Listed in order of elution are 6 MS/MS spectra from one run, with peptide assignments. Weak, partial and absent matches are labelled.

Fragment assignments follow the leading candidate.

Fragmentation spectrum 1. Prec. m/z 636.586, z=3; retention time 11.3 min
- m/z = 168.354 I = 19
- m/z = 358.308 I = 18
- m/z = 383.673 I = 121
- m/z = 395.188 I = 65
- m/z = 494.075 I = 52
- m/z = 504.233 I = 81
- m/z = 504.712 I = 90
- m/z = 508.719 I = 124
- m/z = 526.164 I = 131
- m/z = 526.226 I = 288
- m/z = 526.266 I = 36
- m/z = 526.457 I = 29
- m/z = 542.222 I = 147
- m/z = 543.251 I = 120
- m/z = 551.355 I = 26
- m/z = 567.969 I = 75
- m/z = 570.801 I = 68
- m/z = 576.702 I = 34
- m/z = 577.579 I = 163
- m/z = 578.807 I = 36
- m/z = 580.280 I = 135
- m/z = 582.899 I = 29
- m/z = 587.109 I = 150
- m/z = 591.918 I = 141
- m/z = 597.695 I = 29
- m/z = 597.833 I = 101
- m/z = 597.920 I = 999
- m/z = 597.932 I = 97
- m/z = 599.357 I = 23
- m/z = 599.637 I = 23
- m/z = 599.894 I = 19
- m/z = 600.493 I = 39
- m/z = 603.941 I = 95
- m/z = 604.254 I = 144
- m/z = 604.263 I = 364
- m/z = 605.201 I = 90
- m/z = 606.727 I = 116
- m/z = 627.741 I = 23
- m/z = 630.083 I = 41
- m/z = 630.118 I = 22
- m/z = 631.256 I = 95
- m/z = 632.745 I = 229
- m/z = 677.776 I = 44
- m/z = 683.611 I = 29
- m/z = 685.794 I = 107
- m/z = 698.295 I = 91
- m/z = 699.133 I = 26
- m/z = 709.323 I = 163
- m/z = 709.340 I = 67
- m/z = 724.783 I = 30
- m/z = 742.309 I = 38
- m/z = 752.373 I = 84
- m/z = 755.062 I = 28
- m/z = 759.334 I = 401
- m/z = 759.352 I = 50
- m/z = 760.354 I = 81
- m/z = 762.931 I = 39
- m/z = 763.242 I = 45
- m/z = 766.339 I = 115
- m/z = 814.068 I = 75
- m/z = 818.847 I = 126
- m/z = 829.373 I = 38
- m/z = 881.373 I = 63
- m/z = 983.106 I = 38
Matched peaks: [(580.280, "y(5)"), (709.323, "y(6) +E"), (766.339, "y(7) +G"), (383.673, "y(7)^2+"), (881.373, "y(8) +D"), (543.251, "b(4)"), (759.334, "b(6) +TD"), (698.295, "y(13)-H3PO4^2+"), (526.226, "b(4)-NH3"), (742.309, "b(6)-NH3")]
Match: REEQTDTS(ph)DGESVTHH
Probability: 0.70
Alternatives: REEQTDT(ph)SDGESVTHH (prob. 0.15)
The site of the modification is ambiguous.

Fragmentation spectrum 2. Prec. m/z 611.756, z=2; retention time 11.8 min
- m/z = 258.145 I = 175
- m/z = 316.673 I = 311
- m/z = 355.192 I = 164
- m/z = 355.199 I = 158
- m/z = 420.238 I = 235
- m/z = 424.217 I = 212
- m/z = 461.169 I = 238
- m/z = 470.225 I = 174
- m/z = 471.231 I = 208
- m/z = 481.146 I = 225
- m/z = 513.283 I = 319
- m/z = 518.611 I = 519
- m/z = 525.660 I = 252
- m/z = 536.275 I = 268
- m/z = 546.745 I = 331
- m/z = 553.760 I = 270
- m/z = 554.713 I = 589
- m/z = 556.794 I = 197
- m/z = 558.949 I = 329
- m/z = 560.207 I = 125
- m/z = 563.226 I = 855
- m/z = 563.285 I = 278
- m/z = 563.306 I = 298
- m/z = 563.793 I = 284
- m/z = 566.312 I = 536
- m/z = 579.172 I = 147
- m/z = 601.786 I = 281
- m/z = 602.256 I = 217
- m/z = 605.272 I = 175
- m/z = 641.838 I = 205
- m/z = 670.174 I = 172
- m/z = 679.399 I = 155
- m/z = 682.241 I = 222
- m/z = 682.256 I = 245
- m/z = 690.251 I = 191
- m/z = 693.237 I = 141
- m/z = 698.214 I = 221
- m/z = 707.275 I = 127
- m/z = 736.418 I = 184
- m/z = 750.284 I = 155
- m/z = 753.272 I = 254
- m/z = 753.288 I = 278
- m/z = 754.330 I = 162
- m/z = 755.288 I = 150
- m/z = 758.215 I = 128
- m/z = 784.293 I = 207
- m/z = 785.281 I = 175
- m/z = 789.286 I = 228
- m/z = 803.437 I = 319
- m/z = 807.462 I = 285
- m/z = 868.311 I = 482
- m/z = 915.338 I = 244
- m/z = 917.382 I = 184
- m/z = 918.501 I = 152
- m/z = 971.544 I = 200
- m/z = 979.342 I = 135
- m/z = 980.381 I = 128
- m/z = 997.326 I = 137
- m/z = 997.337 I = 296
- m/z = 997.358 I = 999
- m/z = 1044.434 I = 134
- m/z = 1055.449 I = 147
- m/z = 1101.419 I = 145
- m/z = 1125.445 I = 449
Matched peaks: [(682.241, "y(4)"), (753.288, "y(5) +A"), (868.311, "y(6) +D"), (997.358, "y(7) +E"), (1125.445, "y(8) +K"), (563.226, "y(8)^2+"), (355.199, "b(3) +PKE"), (470.225, "b(4) +D"), (784.293, "b(6) +AY(ph)"), (979.342, "y(7)-H2O"), (554.713, "y(8)-NH3^2+")]
Match: PKEDAY(ph)EYK
Probability: 0.85
Alternatives: PKEDAYEY(ph)K (prob. 0.15)
The site of the modification is ambiguous.

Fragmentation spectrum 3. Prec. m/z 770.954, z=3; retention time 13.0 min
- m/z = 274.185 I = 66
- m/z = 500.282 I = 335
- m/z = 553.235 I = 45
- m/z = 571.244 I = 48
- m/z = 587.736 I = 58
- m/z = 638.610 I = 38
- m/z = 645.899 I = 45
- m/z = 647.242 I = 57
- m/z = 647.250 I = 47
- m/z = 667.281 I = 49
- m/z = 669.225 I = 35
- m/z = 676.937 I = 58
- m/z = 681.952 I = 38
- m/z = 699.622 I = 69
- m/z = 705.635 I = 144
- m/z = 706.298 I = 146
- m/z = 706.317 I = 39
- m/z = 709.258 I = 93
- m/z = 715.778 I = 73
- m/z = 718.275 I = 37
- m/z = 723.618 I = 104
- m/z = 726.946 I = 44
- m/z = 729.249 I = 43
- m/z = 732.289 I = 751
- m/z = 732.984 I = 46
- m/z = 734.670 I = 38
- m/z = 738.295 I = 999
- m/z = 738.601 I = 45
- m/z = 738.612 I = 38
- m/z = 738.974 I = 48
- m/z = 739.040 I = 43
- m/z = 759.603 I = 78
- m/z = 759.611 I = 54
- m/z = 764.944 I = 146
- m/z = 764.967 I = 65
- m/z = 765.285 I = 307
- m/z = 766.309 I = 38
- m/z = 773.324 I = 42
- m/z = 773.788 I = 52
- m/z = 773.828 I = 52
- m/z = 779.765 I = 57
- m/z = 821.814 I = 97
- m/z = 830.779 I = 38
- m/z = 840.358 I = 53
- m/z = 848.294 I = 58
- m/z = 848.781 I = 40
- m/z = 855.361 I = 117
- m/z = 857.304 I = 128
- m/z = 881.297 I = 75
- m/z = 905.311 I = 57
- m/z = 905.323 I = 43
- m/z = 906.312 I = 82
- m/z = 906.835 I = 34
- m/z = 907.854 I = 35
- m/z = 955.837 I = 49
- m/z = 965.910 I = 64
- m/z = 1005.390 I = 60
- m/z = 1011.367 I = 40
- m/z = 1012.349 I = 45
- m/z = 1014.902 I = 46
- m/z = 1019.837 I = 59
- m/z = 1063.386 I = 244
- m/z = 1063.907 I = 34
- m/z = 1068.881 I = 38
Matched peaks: [(274.185, "y(2) +VR"), (500.282, "y(4) +PE"), (667.281, "y(5) +S(ph)"), (855.361, "y(7) +TS"), (647.250, "y(10)^2+ +RS(ph)D"), (715.778, "y(11)^2+ +H"), (821.814, "y(13)^2+ +PD"), (905.311, "y(14)^2+ +S(ph)"), (955.837, "y(15)^2+ +T"), (1063.386, "y(17)^2+ +SQ"), (709.258, "y(17)^3+"), (669.225, "b(6)"), (881.297, "b(8) +PD"), (587.736, "b(10)^2+ +HR"), (1068.881, "b(18)^2+"), (1011.367, "y(16)-NH3^2+"), (571.244, "b(6)-H3PO4"), (857.304, "b(15)-H3PO4^2+"), (738.295, "prec-H3PO4^3+"), (764.944, "prec-H2O^3+"), (765.285, "prec-NH3^3+")]
Match: GQSQTS(ph)PDHRS(ph)DTSS(ph)PEVR
Probability: 0.85
Alternatives: GQSQTS(ph)PDHRSDTS(ph)S(ph)PEVR (prob. 0.10)
The site of the modification is ambiguous.

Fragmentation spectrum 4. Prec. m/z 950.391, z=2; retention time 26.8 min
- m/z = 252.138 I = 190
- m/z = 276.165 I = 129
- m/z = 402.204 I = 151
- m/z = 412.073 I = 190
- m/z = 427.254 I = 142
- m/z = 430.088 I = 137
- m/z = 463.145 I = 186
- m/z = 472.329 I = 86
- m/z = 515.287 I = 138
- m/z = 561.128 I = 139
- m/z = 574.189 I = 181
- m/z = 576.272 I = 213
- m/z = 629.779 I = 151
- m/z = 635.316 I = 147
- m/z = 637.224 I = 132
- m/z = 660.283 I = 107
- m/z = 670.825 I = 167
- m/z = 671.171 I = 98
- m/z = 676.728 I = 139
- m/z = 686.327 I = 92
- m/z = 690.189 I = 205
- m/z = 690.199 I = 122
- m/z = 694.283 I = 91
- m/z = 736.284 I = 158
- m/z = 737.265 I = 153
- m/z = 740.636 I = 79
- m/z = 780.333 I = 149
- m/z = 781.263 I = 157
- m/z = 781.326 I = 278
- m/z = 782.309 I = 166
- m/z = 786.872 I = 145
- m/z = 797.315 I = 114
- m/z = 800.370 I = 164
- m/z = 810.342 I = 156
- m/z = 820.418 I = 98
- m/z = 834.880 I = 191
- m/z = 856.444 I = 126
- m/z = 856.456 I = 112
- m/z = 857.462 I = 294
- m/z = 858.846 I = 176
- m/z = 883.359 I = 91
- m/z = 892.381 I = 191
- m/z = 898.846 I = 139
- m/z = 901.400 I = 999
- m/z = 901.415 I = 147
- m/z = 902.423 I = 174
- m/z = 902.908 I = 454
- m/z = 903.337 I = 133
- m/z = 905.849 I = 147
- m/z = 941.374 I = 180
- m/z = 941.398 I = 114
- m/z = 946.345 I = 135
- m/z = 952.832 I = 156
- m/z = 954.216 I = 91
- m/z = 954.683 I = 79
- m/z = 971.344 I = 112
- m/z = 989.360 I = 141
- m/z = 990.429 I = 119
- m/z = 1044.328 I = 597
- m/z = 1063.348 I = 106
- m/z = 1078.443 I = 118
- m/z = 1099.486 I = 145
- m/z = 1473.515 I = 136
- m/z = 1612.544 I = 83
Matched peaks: [(430.088, "y(3) +ES(ph)D"), (561.128, "y(4) +M"), (1044.328, "y(8)"), (1473.515, "y(12)"), (737.265, "y(12)^2+"), (427.254, "b(4)"), (856.456, "b(8)"), (800.370, "b(14)^2+"), (412.073, "y(3)-H2O"), (463.145, "y(4)-H3PO4"), (671.171, "y(5)-H2O"), (946.345, "y(8)-H3PO4"), (834.880, "b(15)-H3PO4^2+"), (901.400, "prec-H3PO4^2+")]
Match: IALESEGRPEEQMES(ph)D
Probability: 0.35

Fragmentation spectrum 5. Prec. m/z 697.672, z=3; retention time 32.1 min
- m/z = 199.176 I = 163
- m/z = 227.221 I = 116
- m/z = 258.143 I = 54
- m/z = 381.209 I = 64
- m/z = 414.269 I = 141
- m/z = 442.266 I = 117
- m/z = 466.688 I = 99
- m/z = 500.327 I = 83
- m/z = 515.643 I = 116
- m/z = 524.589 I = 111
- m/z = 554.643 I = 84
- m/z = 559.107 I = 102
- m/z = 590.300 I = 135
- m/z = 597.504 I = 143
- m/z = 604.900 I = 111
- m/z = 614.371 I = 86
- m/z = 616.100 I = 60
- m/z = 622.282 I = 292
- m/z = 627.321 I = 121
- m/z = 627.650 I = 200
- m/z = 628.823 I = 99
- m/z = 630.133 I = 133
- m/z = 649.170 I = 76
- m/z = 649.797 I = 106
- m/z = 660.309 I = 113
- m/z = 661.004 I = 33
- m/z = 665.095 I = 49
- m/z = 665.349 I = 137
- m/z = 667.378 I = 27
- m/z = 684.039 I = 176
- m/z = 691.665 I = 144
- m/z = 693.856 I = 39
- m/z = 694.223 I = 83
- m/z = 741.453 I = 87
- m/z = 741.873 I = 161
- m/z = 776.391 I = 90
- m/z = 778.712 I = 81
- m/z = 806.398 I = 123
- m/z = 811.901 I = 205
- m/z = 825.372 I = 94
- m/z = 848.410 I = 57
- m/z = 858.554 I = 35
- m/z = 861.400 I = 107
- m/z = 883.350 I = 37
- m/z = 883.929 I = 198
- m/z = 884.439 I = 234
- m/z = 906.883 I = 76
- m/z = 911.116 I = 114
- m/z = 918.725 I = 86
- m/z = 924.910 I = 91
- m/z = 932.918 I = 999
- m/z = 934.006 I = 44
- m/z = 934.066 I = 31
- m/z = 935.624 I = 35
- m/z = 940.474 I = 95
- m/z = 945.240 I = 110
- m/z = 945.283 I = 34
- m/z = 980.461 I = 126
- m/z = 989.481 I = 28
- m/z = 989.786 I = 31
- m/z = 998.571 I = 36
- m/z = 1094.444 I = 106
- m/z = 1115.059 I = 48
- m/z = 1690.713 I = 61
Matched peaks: [(741.453, "y(6)"), (998.571, "y(8) +QE"), (628.823, "y(10)^2+ +EE"), (741.873, "y(12)^2+ +PE"), (825.372, "y(13)^2+ +S(ph)"), (932.918, "y(16)^2+ +GSA"), (622.282, "y(16)^3+"), (989.481, "y(17)^2+ +L"), (442.266, "b(5)"), (776.391, "y(13)-H3PO4^2+"), (811.901, "y(14)-H3PO4^2+"), (883.929, "y(16)-H3PO4^2+"), (940.474, "y(17)-H3PO4^2+"), (980.461, "y(17)-H2O^2+"), (414.269, "a(5)"), (691.665, "prec-H2O^3+"), (258.143, "int LGS"), (884.439, "y(16)-H3PO4^2+ M+1")]
Match: ILGSAS(ph)PEEEQEKPILDR
Probability: 0.90

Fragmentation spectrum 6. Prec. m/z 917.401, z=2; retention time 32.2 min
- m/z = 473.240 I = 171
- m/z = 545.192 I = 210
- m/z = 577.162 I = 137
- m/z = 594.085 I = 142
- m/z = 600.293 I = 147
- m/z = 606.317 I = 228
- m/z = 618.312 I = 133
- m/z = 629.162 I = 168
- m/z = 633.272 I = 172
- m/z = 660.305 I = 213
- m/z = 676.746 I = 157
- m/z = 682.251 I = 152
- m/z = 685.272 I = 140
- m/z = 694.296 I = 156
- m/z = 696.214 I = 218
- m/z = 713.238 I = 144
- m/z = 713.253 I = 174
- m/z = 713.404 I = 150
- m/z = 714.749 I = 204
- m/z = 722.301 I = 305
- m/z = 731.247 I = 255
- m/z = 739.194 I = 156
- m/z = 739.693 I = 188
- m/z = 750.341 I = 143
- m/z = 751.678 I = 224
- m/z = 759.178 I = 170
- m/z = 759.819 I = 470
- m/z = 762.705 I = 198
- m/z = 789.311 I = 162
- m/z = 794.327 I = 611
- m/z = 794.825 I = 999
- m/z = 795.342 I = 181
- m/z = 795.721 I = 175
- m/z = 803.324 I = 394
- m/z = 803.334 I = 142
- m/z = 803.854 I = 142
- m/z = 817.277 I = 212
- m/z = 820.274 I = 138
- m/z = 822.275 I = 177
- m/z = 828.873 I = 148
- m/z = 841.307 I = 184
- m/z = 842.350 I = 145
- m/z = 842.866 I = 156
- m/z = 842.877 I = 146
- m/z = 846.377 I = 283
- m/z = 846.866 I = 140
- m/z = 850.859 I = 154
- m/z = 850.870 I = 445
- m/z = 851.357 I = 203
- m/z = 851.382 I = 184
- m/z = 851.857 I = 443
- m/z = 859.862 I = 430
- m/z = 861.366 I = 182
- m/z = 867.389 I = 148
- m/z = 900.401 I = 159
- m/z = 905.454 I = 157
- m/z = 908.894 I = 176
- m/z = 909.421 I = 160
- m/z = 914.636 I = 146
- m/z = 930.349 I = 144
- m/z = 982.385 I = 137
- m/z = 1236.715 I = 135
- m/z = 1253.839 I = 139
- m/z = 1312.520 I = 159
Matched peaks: [(618.312, "y(7)"), (905.454, "y(10) +SSL"), (731.247, "b(6)"), (759.819, "b(15)^2+"), (803.334, "b(16)^2+ +S"), (859.862, "b(17)^2+ +L"), (600.293, "y(7)-H2O"), (851.382, "y(17)-H2O^2+"), (851.857, "y(17)-NH3^2+"), (633.272, "b(6)-H3PO4"), (713.238, "b(6)-H2O"), (722.301, "b(14)-H2O^2+"), (794.327, "b(16)-H2O^2+"), (794.825, "b(16)-NH3^2+"), (850.870, "b(17)-H2O^2+"), (851.357, "b(17)-NH3^2+"), (908.894, "prec-NH3^2+")]
Match: NSQPHS(ph)PTSSLTSGGSLP
Probability: 0.40
Alternatives: NS(ph)QPHSPTSSLTSGGSLP (prob. 0.15)
The site of the modification is ambiguous.

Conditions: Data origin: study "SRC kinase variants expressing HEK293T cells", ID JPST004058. Species: Homo sapiens. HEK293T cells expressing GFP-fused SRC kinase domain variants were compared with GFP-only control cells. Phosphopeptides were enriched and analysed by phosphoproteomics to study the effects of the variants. The sample: strain: HEK293T; material: cell lysate; extract: TiO2 phosphopeptide enrichment. Protease: trypsin.